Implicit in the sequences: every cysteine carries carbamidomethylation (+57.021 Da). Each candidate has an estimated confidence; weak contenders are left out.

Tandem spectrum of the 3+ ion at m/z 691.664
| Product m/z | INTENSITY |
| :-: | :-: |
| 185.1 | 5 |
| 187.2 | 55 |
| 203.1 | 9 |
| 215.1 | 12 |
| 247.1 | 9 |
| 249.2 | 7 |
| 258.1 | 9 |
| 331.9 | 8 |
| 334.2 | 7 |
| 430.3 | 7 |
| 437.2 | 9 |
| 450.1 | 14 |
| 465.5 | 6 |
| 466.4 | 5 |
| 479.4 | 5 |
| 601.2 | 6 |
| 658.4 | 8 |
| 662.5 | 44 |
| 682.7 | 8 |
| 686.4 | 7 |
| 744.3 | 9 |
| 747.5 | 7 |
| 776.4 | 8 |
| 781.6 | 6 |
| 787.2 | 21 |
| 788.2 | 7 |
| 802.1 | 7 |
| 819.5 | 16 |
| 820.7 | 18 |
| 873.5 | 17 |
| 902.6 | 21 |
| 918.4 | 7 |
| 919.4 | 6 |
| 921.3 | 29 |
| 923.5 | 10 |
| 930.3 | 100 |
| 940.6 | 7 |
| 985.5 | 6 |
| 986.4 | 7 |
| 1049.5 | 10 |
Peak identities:
187.2 → a2+
215.1 → b2+
331.9 → y5++
437.2 → y7++
450.1 → y3+
658.4 → y18+++
662.5 → y5+
776.4 → y6+
873.5 → y7+
930.3 → y8+ or y17++
986.4 → y18++
Top hit: TIGSFGHDLSQGPNPDFQR, 90%
Molecular formula: C90H133N27O30
Monoisotopic mass: 2071.9712 Da
Matched intensity: 51%
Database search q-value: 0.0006
Protein: Pyridoxal phosphate homeostasis protein (Plpbp, Q9Z2Y8)
Location: 182-200

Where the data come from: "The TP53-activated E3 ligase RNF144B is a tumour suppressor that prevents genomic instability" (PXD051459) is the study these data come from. Sample source (organism): Mus musculus. The study asks which proteins the TP53 target E3 ubiquitin ligase RNF144B controls during suppression of transformation. Oncogene-expressing (E1A and HRas G12V) mouse embryonic fibroblasts carrying a control shRNA against Renilla luciferase or an shRNA against Rnf144b were compared by label-free steady-state proteomics in three biological replicates each. Sample conditions: material: oncogene-expressing (E1A, HRas G12V) mouse embryonic fibroblasts; genotype: control shRNA (Renilla); medium: DMEM with 10% FBS. Proteolysis was carried out with trypsin. The measurements used Orbitrap Eclipse as the mass spectrometer and HCD for fragmentation. Low-resolution MS/MS; allow 0.5 m/z on fragment masses.